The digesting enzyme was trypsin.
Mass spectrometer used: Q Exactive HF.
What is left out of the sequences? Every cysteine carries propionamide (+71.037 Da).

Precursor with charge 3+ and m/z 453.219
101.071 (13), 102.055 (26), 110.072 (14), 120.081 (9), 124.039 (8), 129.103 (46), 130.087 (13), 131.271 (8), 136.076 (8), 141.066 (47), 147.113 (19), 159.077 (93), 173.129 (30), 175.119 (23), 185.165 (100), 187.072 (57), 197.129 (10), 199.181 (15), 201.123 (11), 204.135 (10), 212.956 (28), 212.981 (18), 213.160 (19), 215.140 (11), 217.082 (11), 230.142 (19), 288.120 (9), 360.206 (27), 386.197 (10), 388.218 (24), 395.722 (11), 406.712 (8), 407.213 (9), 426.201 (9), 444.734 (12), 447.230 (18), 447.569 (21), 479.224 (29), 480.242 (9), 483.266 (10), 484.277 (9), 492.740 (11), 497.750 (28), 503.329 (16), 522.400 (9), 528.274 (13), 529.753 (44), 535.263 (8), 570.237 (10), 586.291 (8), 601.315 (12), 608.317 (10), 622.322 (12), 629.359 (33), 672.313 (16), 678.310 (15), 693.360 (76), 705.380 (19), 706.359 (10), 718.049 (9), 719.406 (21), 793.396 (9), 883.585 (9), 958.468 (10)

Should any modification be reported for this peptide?
Yes. On the peptide: oxidation on M9.

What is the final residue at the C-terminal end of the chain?
Residue: lysine (K).

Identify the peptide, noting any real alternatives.
GEITGEVHM[Oxidation]PSGK (confidence 0.99)

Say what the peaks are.
102.055: immonium E
110.072: immonium H
129.103: y1-H2O
130.087: y1-NH3
147.113: y1
159.077: a2
187.072: b2
204.135: y2
288.120: internal TGE
386.197: y7^2
388.218: y4
447.230: y9-CH4SO^2
479.224: y9^2
497.750: y10-CH4SO^2
529.753: y10^2
535.263: y5
586.291: y11^2
608.317: y6-CH4SO
672.313: y6

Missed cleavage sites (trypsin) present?
None were missed.